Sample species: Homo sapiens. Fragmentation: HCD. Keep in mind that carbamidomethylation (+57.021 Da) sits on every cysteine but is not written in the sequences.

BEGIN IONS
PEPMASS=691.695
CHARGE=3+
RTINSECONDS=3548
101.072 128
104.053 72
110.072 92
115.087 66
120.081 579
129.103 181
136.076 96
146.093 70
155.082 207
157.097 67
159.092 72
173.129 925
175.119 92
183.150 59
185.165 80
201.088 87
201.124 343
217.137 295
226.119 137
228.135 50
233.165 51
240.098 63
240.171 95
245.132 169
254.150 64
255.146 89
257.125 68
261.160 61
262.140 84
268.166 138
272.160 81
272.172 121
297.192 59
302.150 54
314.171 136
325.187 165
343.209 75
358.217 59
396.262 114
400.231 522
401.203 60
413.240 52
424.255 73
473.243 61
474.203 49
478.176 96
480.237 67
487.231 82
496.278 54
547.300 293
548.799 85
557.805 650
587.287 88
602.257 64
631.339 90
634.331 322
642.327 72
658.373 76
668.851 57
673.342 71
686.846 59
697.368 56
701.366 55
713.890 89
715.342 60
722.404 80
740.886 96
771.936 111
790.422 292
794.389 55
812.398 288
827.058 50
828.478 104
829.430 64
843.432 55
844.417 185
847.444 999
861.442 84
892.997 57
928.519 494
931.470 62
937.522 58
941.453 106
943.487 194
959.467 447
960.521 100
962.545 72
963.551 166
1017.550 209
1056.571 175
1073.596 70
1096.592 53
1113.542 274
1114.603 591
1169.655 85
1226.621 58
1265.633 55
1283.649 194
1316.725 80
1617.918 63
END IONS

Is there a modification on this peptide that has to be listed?
No, nothing to report.

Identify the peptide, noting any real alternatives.
MLLDGGPQFPGLGVGSFGAPR [99%]

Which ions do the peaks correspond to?
101.072 imm(Q), 104.053 imm(M), 120.081 imm(F), 129.103 int(GV-CO), 155.082 int(GP), 157.097 int(GV), 175.119 y1+, 217.137 a2+, 226.119 int(PQ), 228.135 int(GLG), 245.132 b2+, 255.146 y2-NH3+, 268.166 int(PGL), 272.172 y2+, 302.150 int(FPG), 325.187 int(PGLG), 343.209 y3+, 358.217 b3+, 400.231 y4+, 424.255 int(PGLGV), 473.243 b4+, 547.300 y5+, 548.799 y12-H2O++, 557.805 y12++, 587.287 b6+, 631.339 y13++, 634.331 y6+, 673.342 y7-H2O+, 790.422 y8+, 794.389 b8-H2O+, 812.398 b8+, 829.430 y9-H2O+, 847.444 y9+, 931.470 a9+, 941.453 b9-H2O+, 959.467 b9+, 960.521 y10+, 1017.550 y11+, 1096.592 y12-H2O+, 1113.542 b11+, 1114.603 y12+, 1226.621 b12+, 1265.633 b13-H2O+, 1283.649 b13+

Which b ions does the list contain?
b2, b3, b4, b6, b8, b9, b11, b12 and b13.

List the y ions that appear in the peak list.
y1, y2, y3, y4, y5, y6, y8, y9, y10, y11, y12 and y13.